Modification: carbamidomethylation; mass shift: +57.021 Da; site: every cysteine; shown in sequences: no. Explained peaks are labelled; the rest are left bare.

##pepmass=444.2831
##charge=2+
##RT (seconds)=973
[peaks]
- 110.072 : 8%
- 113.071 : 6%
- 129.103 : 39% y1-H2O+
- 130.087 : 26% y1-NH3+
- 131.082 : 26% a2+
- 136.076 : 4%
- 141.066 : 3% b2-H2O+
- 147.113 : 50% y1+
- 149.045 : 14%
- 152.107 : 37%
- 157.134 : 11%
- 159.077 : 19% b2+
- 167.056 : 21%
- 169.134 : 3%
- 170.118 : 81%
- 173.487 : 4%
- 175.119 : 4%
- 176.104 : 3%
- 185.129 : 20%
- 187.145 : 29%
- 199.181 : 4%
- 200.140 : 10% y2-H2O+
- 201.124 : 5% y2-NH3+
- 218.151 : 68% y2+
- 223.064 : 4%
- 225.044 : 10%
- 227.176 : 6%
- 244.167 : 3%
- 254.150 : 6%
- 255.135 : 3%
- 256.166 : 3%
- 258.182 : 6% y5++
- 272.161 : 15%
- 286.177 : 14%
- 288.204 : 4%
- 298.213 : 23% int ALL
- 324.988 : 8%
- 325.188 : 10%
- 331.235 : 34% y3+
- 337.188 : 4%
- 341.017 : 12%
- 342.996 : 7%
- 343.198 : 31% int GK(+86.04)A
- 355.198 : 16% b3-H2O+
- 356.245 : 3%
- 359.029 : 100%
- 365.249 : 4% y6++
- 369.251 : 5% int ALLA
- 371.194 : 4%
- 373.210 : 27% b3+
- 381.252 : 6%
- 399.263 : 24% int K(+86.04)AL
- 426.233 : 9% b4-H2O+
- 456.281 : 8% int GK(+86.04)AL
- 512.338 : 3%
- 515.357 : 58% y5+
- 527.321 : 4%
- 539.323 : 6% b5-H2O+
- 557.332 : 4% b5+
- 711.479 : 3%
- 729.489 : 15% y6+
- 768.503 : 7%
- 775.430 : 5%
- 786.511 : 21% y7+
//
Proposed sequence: TGK(+86.04)ALLAK
Assignment confidence: fairly high
PTMs: hydroxyisobutyrylation on K3
Chemical formula: C40H74N10O12
Calculated mass: 886.5488 Da
Cleavages seen: 6 of 7

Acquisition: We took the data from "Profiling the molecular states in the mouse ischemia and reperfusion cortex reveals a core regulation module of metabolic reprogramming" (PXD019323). Sample from Mus musculus. Protein cleavage by trypsin. Run on Q Exactive Plus, fragmented with HCD.